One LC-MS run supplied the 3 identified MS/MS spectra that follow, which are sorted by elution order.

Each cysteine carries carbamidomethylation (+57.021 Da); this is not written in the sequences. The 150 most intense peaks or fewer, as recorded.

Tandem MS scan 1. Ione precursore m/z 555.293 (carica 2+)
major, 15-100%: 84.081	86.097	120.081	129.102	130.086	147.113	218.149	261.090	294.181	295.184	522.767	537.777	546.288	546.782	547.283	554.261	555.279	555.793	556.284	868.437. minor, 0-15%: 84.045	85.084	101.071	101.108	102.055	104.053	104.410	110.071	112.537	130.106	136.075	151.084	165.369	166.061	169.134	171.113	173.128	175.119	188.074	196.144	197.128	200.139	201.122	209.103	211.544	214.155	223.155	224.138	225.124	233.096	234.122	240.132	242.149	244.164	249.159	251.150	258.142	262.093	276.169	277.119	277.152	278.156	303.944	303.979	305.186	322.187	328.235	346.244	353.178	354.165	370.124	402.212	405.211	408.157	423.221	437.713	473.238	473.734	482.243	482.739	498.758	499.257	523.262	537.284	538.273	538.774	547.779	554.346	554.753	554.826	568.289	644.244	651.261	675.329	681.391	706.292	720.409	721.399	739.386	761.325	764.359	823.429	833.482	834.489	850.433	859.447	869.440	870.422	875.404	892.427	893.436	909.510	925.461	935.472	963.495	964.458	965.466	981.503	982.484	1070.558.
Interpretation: QLEEEIKAK plus a sodium ion in place of a proton (+21.982 Da), site not determined
Estimated probability: 90%
Organism: Mus musculus
Matched peaks: y1-H2O = 129.10; parent-NH3++ = 546.78; parent-H2O++ = 546.29; y1 = 147.11; K-NH3 immonium = 84.08; parent-NH3++ iso1 = 547.28; y1-NH3 = 130.09; y2 = 218.15; y7 = 868.44; L/I immonium = 86.10; a2 = 214.16; b8++ = 482.24; b7 = 892.43; a1 = 101.07; E-H2O immonium = 84.05; b7-NH3 = 875.40; y8 = 981.50; b2-H2O = 224.14; y7-H2O = 850.43; y8-H2O = 963.50; y6 = 739.39; y7 iso1 = 869.44; b5 = 651.26; E immonium = 102.06; b7-H2O++ = 437.71; y3 = 346.24; b2 = 242.15; b8-NH3++ = 473.73; b8-H2O++ = 473.24; b2-NH3 = 225.12; b3-H2O = 353.18; b7 iso1 = 893.44; K immonium = 101.11; b3-NH3 = 354.17; y6-H2O = 721.40; y1-H2O iso1 = 130.11; y2-NH3 = 201.12; y2-H2O = 200.14; y3-H2O = 328.24; K-NH3 immonium iso1 = 85.08

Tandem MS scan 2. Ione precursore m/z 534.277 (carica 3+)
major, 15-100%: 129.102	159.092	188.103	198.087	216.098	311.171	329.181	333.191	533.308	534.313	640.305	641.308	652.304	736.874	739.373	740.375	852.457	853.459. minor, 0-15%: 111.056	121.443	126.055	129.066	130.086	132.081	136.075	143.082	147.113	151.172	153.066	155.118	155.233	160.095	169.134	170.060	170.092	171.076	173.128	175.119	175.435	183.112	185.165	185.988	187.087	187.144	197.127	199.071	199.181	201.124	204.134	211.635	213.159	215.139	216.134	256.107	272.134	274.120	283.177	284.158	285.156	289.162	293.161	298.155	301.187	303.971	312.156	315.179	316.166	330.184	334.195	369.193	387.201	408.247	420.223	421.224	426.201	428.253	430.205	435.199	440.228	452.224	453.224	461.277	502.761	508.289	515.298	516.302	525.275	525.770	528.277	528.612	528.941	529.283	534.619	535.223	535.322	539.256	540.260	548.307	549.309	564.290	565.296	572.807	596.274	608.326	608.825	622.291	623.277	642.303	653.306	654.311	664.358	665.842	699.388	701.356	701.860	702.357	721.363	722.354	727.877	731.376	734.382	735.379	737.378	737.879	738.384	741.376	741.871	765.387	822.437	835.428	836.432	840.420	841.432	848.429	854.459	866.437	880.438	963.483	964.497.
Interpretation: GRPEPDITWSKEGK at M+1
Estimated probability: 90%
Elemental formula: C70H110N20O23
Explained intensity: 12%
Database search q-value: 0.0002
Organism: Mus musculus
Matched peaks: W immonium = 159.09; y1-H2O = 129.10; b6 = 652.30; y1 = 147.11; y7 = 835.43; y6 = 734.38; b6 iso1 = 653.31; y5 = 548.31; y1-NH3 = 130.09; b7 = 765.39; b4 = 440.23; y4 = 461.28; y7 iso1 = 836.43; W immonium iso1 = 160.10; b8 = 866.44; y5 iso1 = 549.31; b8-H2O = 848.43; b6 iso2 = 654.31; y2 = 204.13

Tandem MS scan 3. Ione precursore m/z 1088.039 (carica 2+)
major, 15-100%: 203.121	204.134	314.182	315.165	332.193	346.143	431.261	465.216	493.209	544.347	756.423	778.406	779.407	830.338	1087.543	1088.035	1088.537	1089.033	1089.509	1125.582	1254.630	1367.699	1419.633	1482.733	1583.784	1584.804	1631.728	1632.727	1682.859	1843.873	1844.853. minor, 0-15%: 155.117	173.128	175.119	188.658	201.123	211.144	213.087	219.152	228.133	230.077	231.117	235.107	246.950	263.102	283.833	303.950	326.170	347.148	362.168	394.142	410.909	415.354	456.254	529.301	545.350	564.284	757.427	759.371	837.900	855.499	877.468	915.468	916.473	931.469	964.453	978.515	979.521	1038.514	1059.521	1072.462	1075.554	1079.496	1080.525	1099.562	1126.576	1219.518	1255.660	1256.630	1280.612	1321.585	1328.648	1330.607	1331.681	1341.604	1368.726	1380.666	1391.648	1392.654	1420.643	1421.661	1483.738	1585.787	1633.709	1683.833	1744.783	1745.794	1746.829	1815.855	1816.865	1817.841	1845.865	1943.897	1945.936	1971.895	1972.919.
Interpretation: VMDFVTDLEFTVPDLVQGK with a sodium ion in place of a proton (+21.982 Da) (unlocalised)
Estimated probability: 90%
Organism: Mus musculus
Matched peaks: parent++ iso1 = 1088.54; parent++ iso2 = 1089.03; parent++ = 1088.04; y14 = 1583.78; b3 = 346.14; y2 = 204.13; b14 = 1631.73; y3-NH3 = 315.17; y11 = 1254.63; b14 iso1 = 1632.73; b4 = 493.21; a4 = 465.22; y3 = 332.19; y5 = 544.35; y7 = 756.42; b16 = 1843.87; b12 = 1419.63; y3-H2O = 314.18; y12 = 1367.70; y15 = 1682.86; a2 = 203.12; y13 = 1482.73; y4 = 431.26; b12 iso1 = 1420.64; y13 iso1 = 1483.74; b15 = 1744.78; a12 iso1 = 1392.65; a12 = 1391.65; internal-PDL = 326.17; internal-MDF = 394.14; internal-VT = 201.12; b15 iso1 = 1745.79; internal-DFV = 362.17; y8 = 855.50; b2 = 231.12; y16++ = 915.47; y18++ = 1038.51; b3 iso1 = 347.15; y7 iso1 = 757.43; b9 = 1072.46; b10 = 1219.52; internal-DF = 263.10; y5 iso1 = 545.35; y17-NH3++ = 964.45; internal-DF-CO = 235.11; internal-VQ = 228.13; internal-PD = 213.09; internal-VT-CO = 173.13

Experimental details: Organism(s): Mus musculus. Digest: trypsin. How were the spectra acquired? On Q Exactive HF, using HCD.